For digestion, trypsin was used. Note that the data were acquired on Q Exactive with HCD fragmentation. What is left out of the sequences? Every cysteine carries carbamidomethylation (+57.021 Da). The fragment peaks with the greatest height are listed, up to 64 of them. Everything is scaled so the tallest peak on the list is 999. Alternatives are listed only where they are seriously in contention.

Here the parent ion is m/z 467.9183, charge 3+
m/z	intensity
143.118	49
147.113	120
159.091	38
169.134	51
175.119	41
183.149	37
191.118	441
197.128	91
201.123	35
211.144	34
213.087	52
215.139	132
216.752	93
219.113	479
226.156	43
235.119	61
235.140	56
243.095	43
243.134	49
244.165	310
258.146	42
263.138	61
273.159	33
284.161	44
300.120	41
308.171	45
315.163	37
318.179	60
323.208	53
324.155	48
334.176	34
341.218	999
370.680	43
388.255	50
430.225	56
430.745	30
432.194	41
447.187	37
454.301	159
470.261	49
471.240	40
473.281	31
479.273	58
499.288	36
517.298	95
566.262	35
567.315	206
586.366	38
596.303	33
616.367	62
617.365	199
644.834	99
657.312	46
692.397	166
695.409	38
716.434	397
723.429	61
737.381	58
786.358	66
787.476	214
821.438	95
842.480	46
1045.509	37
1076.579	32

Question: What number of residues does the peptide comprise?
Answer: 12 amino acid residues.

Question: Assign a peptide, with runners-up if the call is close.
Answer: {"LPDSFFKPPEPK": 0.90, "LPDSFFKPEPPK": 0.05}
The order of two neighbouring residues is in doubt.

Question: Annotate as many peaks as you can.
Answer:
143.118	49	unassigned
147.113	120	y1
159.091	38	unassigned
169.134	51	unassigned
175.119	41	unassigned
183.149	37	a2
191.118	441	unassigned
197.128	91	unassigned
201.123	35	unassigned
211.144	34	b2
213.087	52	unassigned
215.139	132	unassigned
216.752	93	unassigned
219.113	479	unassigned
226.156	43	y2-H2O
235.119	61	unassigned
235.140	56	unassigned
243.095	43	unassigned
243.134	49	unassigned
244.165	310	y2
258.146	42	unassigned
263.138	61	unassigned
273.159	33	unassigned
284.161	44	y5++
300.120	41	unassigned
308.171	45	unassigned
315.163	37	unassigned
318.179	60	unassigned
323.208	53	unassigned
324.155	48	unassigned
334.176	34	unassigned
341.218	999	unassigned
370.680	43	unassigned
388.255	50	unassigned
430.225	56	y11+++
430.745	30	unassigned
432.194	41	unassigned
447.187	37	unassigned
454.301	159	unassigned
470.261	49	y4
471.240	40	unassigned
473.281	31	unassigned
479.273	58	unassigned
499.288	36	unassigned
517.298	95	unassigned
566.262	35	unassigned
567.315	206	y5
586.366	38	unassigned
596.303	33	y10++
616.367	62	unassigned
617.365	199	unassigned
644.834	99	y11++
657.312	46	unassigned
692.397	166	unassigned
695.409	38	y6
716.434	397	unassigned
723.429	61	unassigned
737.381	58	unassigned
786.358	66	unassigned
787.476	214	unassigned
821.438	95	unassigned
842.480	46	y7
1045.509	37	unassigned
1076.579	32	y9
Likely interfering peptide: FAVYLPPK, 2+, precursor 467.77. Ions: b2 219.113, b3 318.179, y3 341.218, y4 454.301, y5 617.365, y6 716.434, y7 787.476